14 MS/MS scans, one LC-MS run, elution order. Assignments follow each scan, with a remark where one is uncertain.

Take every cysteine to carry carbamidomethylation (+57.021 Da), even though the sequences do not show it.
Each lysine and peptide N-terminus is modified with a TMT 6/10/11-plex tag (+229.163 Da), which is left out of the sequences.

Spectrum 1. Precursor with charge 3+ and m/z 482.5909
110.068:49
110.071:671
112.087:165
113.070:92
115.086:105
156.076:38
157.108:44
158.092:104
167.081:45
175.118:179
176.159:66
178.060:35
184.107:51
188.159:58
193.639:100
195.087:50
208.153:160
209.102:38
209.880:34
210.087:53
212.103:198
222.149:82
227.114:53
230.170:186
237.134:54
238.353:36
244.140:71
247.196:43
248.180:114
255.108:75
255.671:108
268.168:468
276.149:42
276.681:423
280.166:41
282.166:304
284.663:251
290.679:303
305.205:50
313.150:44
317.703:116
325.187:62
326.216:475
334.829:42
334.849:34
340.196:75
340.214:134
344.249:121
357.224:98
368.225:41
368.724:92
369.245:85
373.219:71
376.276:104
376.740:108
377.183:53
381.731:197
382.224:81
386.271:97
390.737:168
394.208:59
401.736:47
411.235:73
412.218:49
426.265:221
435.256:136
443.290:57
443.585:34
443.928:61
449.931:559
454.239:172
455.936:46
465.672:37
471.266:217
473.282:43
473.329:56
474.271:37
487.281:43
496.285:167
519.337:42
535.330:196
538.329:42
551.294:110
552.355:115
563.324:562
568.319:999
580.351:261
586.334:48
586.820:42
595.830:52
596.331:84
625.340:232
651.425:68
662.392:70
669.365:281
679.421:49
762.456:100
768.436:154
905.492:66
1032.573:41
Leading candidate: RGHVTPNLS(+79.97)R
Match confidence: 0.99
Other candidates: none found
Assignments: 568.319 [y5-H3PO4], 110.071 [immonium H], 563.324 [b3-NH3], 449.931 [parent-H3PO4+++], 282.166 [b3-NH3++], 290.679 [b3++], 669.365 [y6-H3PO4], 580.351 [b3], 284.663 [y5-H3PO4++], 426.265 [b2-NH3], 471.266 [y4-H3PO4], 212.103 [PN internal], 381.731 [b5-H2O++], 230.170 [tag ion], 175.118 [y1], 390.737 [b5++], 496.285 [b7++], 112.087 [immonium R-NH3], 768.436 [y7-H3PO4], 340.214 [b4++], 552.355 [a3], 158.092 [y1-NH3], 193.639 [b1++], 762.456 [b5-H2O], 357.224 [y3-H3PO4], 386.271 [b1], 222.149 [b2++], 382.224 [b5-NH3++], 244.140 [y2-H3PO4], 662.392 [b4-NH3], 651.425 [a4], 905.492 [y8-H3PO4], 325.187 [PNL internal], 443.290 [b2], 237.134 [HV internal], 184.107 [PN-CO internal], 195.087 [GH internal], 412.218 [VTPN internal], 679.421 [b4], 157.108 [y1-H2O], 313.150 [TPN internal], 487.281 [b7-H2O++]

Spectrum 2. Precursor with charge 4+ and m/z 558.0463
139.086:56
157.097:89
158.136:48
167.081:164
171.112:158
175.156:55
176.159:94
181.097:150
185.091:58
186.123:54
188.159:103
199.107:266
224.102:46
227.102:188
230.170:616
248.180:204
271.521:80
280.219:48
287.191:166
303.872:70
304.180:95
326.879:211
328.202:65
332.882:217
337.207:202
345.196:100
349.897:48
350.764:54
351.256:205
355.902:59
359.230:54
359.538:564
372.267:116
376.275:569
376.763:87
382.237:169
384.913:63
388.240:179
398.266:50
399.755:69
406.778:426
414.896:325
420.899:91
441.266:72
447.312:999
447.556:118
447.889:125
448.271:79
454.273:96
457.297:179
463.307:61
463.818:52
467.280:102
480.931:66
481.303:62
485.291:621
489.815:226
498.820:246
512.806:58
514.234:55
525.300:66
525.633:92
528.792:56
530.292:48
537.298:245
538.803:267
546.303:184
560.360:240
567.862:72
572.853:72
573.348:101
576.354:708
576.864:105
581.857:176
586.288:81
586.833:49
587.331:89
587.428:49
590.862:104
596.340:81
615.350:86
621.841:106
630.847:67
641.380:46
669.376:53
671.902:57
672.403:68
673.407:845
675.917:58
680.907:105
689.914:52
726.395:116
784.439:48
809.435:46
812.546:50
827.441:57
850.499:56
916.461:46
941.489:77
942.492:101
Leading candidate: KRS(+79.97)PS(+79.97)PSPTPEAK
Match confidence: 0.80
Other candidates: KRS(+79.97)PSPS(+79.97)PTPEAK [0.10]; KRS(+79.97)PSPSPT(+79.97)PEAK [0.10]
Positional isomers that this scan does not fully resolve.
Assignments (top candidate): 447.312 [y2], 673.407 [y4], 576.354 [y3], 230.170 [tag ion], 376.275 [y1], 406.778 [b3-H3PO4++], 538.803 [b5-H3PO4++], 337.207 [y4++], 372.267 [b2++], 304.180 [b3+++], 587.331 [b6-H3PO4++], 630.847 [b7-H3PO4++], 328.202 [y4-H2O++], 812.546 [b3-H3PO4], 587.428 [b1]

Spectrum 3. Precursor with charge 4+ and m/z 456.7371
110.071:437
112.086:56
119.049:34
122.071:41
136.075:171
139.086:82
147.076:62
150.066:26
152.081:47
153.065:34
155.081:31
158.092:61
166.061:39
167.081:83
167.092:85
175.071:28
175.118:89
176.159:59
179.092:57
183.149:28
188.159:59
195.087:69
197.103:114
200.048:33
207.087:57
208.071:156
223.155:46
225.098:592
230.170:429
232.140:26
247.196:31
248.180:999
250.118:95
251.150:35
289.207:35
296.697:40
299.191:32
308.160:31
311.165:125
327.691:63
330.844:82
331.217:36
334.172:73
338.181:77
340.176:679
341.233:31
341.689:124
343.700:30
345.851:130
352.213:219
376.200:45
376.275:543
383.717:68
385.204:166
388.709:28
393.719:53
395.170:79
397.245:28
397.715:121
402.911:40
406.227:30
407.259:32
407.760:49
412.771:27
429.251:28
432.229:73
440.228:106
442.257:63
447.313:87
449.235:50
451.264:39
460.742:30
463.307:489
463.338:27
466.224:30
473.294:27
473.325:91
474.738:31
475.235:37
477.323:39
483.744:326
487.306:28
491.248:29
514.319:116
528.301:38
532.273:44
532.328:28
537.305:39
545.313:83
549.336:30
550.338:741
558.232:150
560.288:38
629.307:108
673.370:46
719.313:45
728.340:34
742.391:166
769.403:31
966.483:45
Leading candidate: SHISDQS(+79.97)PLSSK
Match confidence: 0.90
Other candidates: S(+79.97)HISDQSPLSSK [0.10]
Positional isomers that this scan does not fully resolve.
Assignments (top candidate): 550.338 [y3], 376.275 [y1], 463.307 [y2], 110.071 [immonium H], 230.170 [tag ion], 483.744 [b7-H3PO4++], 385.204 [b5++], 440.228 [b6-H2O++], 338.181 [HIS internal], 327.691 [b4++], 449.235 [b6++], 223.155 [y2-H2O++], 966.483 [b7-H3PO4], 376.200 [b5-H2O++], 532.273 [b8-H3PO4++], 289.207 [a1], 769.403 [b5], 549.336 [b3-H2O], 532.328 [y3-H2O]

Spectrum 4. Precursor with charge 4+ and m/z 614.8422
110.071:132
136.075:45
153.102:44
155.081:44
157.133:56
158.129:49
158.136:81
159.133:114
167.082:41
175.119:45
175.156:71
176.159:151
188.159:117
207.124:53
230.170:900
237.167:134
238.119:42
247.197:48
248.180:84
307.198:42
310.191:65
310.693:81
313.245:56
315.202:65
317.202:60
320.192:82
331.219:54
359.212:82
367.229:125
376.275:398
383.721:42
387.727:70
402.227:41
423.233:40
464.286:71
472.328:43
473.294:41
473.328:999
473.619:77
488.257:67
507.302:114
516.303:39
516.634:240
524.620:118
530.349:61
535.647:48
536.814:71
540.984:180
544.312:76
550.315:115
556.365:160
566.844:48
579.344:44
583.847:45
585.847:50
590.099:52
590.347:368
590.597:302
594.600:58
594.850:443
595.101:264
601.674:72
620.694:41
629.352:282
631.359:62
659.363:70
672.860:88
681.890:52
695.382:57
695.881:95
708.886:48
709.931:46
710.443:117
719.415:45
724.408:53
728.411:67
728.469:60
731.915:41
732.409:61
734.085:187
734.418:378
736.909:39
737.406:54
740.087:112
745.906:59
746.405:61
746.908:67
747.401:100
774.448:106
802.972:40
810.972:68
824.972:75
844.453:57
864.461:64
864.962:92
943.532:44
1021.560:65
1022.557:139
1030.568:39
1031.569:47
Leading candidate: EESKKEETPGT(+79.97)PK
Match confidence: 0.95
Other candidates: none found
Assignments: 473.328 [y2], 230.170 [tag ion], 376.275 [y1], 590.347 [parent-H3PO4++++], 590.597 [parent-H3PO4++++ M+1], 516.634 [b7+++], 556.365 [y3-H3PO4], 237.167 [y2++], 710.443 [y5-H3PO4], 550.315 [b8+++], 774.448 [b7++], 359.212 [b1], 473.619 [b6+++], 824.972 [b8++], 601.674 [b10+++], 488.257 [b2], 331.219 [a1], 709.931 [b6++], 943.532 [b11-H3PO4++], 307.198 [y4-H3PO4++]

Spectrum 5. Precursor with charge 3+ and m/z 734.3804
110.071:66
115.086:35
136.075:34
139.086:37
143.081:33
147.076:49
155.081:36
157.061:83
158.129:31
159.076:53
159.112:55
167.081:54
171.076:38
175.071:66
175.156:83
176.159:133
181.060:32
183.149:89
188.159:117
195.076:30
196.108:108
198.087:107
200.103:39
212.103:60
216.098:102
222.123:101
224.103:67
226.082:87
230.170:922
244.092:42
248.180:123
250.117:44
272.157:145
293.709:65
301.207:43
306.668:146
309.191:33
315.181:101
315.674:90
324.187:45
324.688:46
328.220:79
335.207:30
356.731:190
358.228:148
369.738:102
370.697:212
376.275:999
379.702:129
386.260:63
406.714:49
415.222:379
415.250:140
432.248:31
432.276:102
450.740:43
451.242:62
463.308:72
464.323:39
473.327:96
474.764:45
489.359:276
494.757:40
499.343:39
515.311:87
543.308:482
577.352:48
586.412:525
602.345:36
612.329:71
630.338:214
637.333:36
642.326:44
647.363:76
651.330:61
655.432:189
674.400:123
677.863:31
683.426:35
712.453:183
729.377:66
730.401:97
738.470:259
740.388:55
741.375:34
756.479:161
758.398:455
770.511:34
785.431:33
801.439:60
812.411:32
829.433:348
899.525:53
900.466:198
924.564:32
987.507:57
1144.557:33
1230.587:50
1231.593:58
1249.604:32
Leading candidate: QGQSQAASSSSVTS(+79.97)PIK
Match confidence: 0.98
Other candidates: none found
Assignments: 376.275 [y1], 230.170 [tag ion], 586.412 [y3], 543.308 [b3], 758.398 [b5], 829.433 [b6], 489.359 [y2], 630.338 [b4], 900.466 [b7], 655.432 [y4-H3PO4], 756.479 [y5-H3PO4], 358.228 [b1], 415.250 [b2], 198.087 [QS-H2O internal], 216.098 [QS internal], 730.401 [a5], 515.311 [a3], 157.061 [SS-H2O internal], 328.220 [y4-H3PO4++], 612.329 [b4-H2O], 175.071 [SS internal], 293.709 [y3++], 651.330 [y10++], 801.439 [a6], 1231.593 [b11-H2O M+1], 987.507 [b8], 740.388 [b5-H2O], 159.076 [AS internal], 1230.587 [b11-H2O], 147.076 [SS-CO internal], 642.326 [y10-H2O++], 200.103 [QA internal], 602.345 [y10-H3PO4++], 115.086 [AA-CO internal], 741.375 [b5-NH3], 143.081 [AA internal], 812.411 [b6-NH3]

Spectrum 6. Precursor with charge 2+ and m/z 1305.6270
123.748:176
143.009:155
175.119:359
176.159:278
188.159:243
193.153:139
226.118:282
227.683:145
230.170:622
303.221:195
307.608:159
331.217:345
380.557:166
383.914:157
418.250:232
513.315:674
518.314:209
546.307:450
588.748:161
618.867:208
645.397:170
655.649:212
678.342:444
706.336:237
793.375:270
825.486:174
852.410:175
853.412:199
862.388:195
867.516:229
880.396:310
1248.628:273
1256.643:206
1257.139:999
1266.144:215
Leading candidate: TSQCSSPSLSASPGS(+79.97)PTRPQIR
Match confidence: 0.65
Other candidates: TSQCSSPSLSAS(+79.97)PGSPTRPQIR [0.15]
Positional isomers that this scan does not fully resolve.
Assignments (top candidate): 513.315 [y4], 230.170 [tag ion], 546.307 [b3], 678.342 [a4], 175.119 [y1], 331.217 [b1], 880.396 [b6], 226.118 [PQ internal], 793.375 [b5], 706.336 [b4], 418.250 [b2], 867.516 [y7], 518.314 [a3], 1256.643 [parent-H3PO4++], 862.388 [b6-H2O], 303.221 [a1], 852.410 [a6]

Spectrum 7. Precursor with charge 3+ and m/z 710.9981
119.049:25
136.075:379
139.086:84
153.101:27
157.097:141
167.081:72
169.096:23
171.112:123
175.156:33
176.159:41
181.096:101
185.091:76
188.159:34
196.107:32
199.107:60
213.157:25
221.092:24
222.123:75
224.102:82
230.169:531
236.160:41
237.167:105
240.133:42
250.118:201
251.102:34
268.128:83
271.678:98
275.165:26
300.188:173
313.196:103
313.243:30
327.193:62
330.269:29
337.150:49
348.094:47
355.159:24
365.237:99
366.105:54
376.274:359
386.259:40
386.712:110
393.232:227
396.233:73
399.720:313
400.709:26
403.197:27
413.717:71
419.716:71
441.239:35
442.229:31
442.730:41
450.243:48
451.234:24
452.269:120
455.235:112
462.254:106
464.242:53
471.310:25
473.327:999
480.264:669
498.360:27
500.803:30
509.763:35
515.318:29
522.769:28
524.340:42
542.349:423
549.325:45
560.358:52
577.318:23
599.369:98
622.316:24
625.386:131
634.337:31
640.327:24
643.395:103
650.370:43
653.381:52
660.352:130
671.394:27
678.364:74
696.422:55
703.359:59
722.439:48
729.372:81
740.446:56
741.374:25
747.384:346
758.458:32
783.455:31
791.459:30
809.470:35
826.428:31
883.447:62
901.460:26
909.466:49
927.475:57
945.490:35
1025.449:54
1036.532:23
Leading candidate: YSPTS(+79.97)PTYSPTS(+79.97)PK
Match confidence: 0.85
Other candidates: YSPTSPTYS(+79.97)PTS(+79.97)PK [0.10]
Positional isomers that this scan does not fully resolve.
Assignments (top candidate): 473.327 [y2], 480.264 [b2], 230.169 [tag ion], 542.349 [y3-H3PO4], 136.075 [immonium Y], 376.274 [y1], 747.384 [b5-H3PO4], 393.232 [b1], 157.097 [SP-CO internal], 660.352 [b4-H2O], 171.112 [PT-CO internal], 452.269 [a2], 462.254 [b2-H2O], 237.167 [y2++], 643.395 [y4-H3PO4], 181.096 [PT-H2O internal], 365.237 [a1], 271.678 [y3-H3PO4++], 185.091 [SP internal], 678.364 [b4], 167.081 [SP-H2O internal], 419.716 [y5++], 199.107 [PT internal], 740.446 [y5-H3PO4], 366.105 [PTS(+79.97) internal], 1025.449 [b7-H2O], 348.094 [PTS(+79.97)-H2O internal], 549.325 [a3], 650.370 [a4], 945.490 [b7-H3PO4], 251.102 [YS internal], 741.374 [y4], 640.327 [y3], 622.316 [y3-H2O], 577.318 [b3]

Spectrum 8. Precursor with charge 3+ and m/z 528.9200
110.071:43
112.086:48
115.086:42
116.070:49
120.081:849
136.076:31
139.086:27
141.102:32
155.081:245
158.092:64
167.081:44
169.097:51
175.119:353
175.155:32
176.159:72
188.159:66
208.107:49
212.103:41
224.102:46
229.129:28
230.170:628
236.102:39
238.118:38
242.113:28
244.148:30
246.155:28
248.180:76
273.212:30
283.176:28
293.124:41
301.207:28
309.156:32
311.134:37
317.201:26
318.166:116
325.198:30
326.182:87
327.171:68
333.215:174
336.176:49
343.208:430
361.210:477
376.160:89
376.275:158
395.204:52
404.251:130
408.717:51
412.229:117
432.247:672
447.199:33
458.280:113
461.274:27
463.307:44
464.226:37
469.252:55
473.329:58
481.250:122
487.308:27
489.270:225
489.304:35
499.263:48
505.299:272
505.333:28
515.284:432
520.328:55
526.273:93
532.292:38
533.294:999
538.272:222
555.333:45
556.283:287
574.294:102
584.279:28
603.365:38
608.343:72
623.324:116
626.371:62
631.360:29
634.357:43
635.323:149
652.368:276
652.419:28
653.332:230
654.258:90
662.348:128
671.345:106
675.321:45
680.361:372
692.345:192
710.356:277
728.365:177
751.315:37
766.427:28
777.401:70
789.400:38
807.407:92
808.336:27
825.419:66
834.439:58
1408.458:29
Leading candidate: MATFPGPGSS(+79.97)PAR
Match confidence: 0.98
Other candidates: none found
Assignments: 533.294 [b3], 120.081 [immonium F], 432.247 [b2], 230.170 [tag ion], 361.210 [b1], 515.284 [b3-H2O], 343.208 [y3], 680.361 [b4], 175.119 [y1], 556.283 [y6-H3PO4], 710.356 [y8-H3PO4], 652.368 [a4], 505.299 [a3], 155.081 [PG internal], 653.332 [y7-H3PO4], 333.215 [a1], 404.251 [a2], 662.348 [b4-H2O], 412.229 [y4-H3PO4], 807.407 [y9-H3PO4], 654.258 [y6], 376.160 [y7++], 326.182 [y3-NH3], 327.171 [y7-H3PO4++], 158.092 [y1-NH3], 834.439 [b6], 169.097 [PA internal], 499.263 [y5-H3PO4], 112.086 [immonium R-NH3], 224.102 [PGS-H2O internal], 212.103 [GPG internal], 751.315 [y7], 309.156 [PGPG internal], 141.102 [PA-CO internal], 325.198 [y3-H2O], 229.129 [y2-NH3], 242.113 [PGS internal], 246.155 [y2], 808.336 [y8]

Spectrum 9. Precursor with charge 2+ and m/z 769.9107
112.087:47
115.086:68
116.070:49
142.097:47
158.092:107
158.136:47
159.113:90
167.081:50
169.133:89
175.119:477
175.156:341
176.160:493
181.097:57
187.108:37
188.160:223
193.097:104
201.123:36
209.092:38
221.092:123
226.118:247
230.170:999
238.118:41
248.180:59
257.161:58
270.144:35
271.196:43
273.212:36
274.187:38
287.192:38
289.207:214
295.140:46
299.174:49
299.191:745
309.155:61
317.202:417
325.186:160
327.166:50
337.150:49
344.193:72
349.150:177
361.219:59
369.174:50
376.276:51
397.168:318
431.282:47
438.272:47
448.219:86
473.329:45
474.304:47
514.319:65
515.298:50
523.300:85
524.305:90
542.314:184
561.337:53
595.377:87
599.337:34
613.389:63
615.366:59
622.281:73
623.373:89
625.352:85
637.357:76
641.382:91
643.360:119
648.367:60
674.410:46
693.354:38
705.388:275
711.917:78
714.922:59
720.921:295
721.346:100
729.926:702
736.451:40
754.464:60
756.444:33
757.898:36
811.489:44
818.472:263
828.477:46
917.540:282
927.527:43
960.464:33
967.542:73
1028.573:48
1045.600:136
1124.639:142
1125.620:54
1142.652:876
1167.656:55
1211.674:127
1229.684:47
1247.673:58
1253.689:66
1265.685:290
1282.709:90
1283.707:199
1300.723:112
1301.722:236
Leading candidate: S(+79.97)PQVLGSSLSVR
Match confidence: 0.99
Other candidates: none found
Assignments: 230.170 [tag ion], 1142.652 [y11], 175.119 [y1], 397.168 [b1], 720.921 [parent-H3PO4++], 917.540 [y9], 705.388 [y7], 818.472 [y8], 325.186 [PQV internal], 1124.639 [y11-H2O], 1045.600 [y10], 158.092 [y1-NH3], 721.346 [b4], 524.305 [b3-H3PO4], 623.373 [b4-H3PO4], 523.300 [y10++], 622.281 [b3], 967.542 [b8-H3PO4], 344.193 [y3-NH3], 648.367 [y6], 361.219 [y3], 257.161 [y2-NH3], 1167.656 [b10-H3PO4], 1125.620 [y11-NH3], 561.337 [y5], 369.174 [a1], 1028.573 [y10-NH3], 112.087 [immonium R-NH3], 438.272 [PQVL internal], 474.304 [y4], 736.451 [b5-H3PO4], 693.354 [a4], 274.187 [y2]

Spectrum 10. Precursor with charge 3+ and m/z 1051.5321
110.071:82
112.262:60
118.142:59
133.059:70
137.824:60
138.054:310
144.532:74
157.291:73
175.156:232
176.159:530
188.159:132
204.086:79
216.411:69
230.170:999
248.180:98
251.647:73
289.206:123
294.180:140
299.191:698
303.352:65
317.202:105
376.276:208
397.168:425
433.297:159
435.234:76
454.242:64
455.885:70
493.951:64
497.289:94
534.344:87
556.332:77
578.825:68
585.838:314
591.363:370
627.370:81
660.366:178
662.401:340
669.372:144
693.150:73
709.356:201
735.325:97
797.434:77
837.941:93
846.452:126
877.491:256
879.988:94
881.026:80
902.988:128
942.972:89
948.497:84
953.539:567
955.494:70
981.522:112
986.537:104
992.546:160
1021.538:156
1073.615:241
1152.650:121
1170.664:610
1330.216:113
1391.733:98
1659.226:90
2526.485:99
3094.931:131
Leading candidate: S(+79.97)PTSAPTQRLS(+79.97)PGEALPPVSQAGTGK
Match confidence: 0.70
Other candidates: S(+79.97)PTS(+79.97)APTQRLSPGEALPPVSQAGTGK [0.15]
Positional isomers that this scan does not fully resolve.
Assignments (top candidate): 230.170 [tag ion], 1170.664 [y10], 397.168 [b1], 591.363 [y4], 662.401 [y5], 585.838 [y10++], 877.491 [y7], 1073.615 [y9], 376.276 [y1], 709.356 [b11-H3PO4++], 433.297 [y2], 294.180 [PPV internal], 1152.650 [y10-H2O], 981.522 [b8-H3PO4], 735.325 [b5-H2O], 497.289 [b3-H3PO4], 942.972 [b16-H3PO4++], 534.344 [y3]

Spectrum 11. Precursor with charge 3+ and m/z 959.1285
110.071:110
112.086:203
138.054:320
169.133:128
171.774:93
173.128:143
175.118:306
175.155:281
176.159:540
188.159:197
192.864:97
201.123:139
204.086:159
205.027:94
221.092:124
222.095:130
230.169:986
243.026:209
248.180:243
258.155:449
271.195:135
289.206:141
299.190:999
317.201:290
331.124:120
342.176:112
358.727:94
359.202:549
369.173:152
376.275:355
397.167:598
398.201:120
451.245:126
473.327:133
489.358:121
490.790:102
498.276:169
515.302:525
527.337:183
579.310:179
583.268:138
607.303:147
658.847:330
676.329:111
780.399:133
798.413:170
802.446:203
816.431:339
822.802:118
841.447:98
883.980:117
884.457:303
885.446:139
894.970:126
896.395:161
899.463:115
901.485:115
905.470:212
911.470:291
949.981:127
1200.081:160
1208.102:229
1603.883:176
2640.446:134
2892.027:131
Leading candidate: S(+79.97)PISSDQSLSM(+15.99)TSNTILSADRPSR
Match confidence: 0.85
Other candidates: none found
Assignments: 230.169 [tag ion], 397.167 [b1], 359.202 [y3], 515.302 [y4], 258.155 [y4++], 658.847 [y12++], 175.118 [y1], 884.457 [y8-NH3], 112.086 [immonium R-NH3], 579.310 [a3], 798.413 [b6-H3PO4], 498.276 [y4-NH3], 896.395 [b6], 369.173 [a1], 607.303 [b3], 451.245 [y8++], 331.124 [SDQ internal], 901.485 [y8], 342.176 [y3-NH3], 676.329 [b4-H2O]

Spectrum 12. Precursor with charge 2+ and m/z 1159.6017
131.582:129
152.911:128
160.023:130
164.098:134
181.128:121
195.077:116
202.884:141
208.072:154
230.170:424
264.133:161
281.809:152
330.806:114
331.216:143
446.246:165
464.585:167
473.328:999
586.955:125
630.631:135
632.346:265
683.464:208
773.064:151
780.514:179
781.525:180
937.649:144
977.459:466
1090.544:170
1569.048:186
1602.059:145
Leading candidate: ESVSTEDLSPPS(+79.97)PPLPK
Match confidence: 0.50
Other candidates: ESVSTEDLS(+79.97)PPSPPLPK [0.40]
Positional isomers that this scan does not fully resolve.
Assignments (top candidate): 473.328 [y2], 977.459 [b7], 230.170 [tag ion], 632.346 [b4], 683.464 [y4], 780.514 [y5], 1090.544 [b8], 446.246 [b2], 331.216 [a1]

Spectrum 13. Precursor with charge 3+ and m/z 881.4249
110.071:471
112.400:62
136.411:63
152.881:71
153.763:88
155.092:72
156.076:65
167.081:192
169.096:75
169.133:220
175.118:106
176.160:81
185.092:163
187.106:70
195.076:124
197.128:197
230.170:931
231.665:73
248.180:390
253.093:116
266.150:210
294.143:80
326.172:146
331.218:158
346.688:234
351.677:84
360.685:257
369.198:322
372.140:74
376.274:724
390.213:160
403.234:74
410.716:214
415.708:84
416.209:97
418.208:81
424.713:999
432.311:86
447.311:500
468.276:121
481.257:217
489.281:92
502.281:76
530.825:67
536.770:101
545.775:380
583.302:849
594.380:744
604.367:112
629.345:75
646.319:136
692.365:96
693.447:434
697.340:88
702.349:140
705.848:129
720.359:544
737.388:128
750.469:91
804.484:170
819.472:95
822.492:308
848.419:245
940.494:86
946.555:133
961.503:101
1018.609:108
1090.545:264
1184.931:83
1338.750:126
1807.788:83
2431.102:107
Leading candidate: THDHQLESS(+79.97)LS(+79.97)PVEVFAK
Match confidence: 0.45
Other candidates: THDHQLES(+79.97)SLS(+79.97)PVEVFAK [0.40]; THDHQLES(+79.97)S(+79.97)LSPVEVFAK [0.10]
Positional isomers that this scan does not fully resolve.
Assignments (top candidate): 424.713 [b5++], 230.170 [tag ion], 583.302 [b3], 594.380 [y3], 376.274 [y1], 720.359 [b4], 447.311 [y2], 110.071 [immonium H], 693.447 [y4], 545.775 [b7++], 822.492 [y5], 1090.545 [b7], 360.685 [b4++], 848.419 [b5], 169.133 [PV-CO internal], 481.257 [b6++], 197.128 [PV internal], 804.484 [y5-H2O], 331.218 [b1], 326.172 [PVE internal], 702.349 [b4-H2O], 468.276 [b2], 253.093 [HD internal], 1018.609 [y7], 961.503 [b6], 536.770 [b7-H2O++], 692.365 [a4], 351.677 [b4-H2O++], 415.708 [b5-H2O++], 403.234 [y5-NH3++]

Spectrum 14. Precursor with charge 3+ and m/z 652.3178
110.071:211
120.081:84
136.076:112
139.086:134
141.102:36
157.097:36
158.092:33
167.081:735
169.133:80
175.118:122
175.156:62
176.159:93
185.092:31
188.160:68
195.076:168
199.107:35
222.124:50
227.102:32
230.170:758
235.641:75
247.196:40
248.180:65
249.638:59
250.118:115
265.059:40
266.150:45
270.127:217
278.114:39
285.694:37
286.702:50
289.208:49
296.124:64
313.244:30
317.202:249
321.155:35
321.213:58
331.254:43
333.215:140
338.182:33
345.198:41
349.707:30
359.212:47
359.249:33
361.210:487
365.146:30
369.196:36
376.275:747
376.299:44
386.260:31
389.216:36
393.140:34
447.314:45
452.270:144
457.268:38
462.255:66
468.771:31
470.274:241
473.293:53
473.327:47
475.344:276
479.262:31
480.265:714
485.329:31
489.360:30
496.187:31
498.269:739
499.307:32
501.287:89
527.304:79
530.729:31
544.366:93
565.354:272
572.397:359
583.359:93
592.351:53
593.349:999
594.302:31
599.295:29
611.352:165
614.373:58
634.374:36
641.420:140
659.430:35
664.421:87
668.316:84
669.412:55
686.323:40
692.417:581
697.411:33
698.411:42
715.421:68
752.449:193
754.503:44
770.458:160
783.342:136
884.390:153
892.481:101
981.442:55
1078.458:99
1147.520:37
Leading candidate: SYIVMS(+79.97)PES(+79.97)PVK
Match confidence: 0.99
Other candidates: none found
Assignments: 593.349 [b3], 230.170 [tag ion], 376.275 [y1], 480.265 [b2], 692.417 [b4], 572.397 [y3], 475.344 [y2], 565.354 [a3], 317.202 [b1], 770.458 [y5-H3PO4], 452.270 [a2], 641.420 [y4-H3PO4], 136.076 [immonium Y], 892.481 [b6-H3PO4], 664.421 [a4], 462.255 [b2-H2O], 321.213 [y4-H3PO4++], 286.702 [y3++], 289.208 [a1], 359.249 [y1-NH3]

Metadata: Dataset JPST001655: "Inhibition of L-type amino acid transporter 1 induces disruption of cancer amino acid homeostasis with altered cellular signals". Biological source: Homo sapiens. Sample details: material: biliary tract cancer cells; strain: KKU-100; time: 30 min; extract: Fe(III)-IMAC phosphopeptide enrichment. The peptides come from proteins digested with trypsin. Instrument: Q Exactive.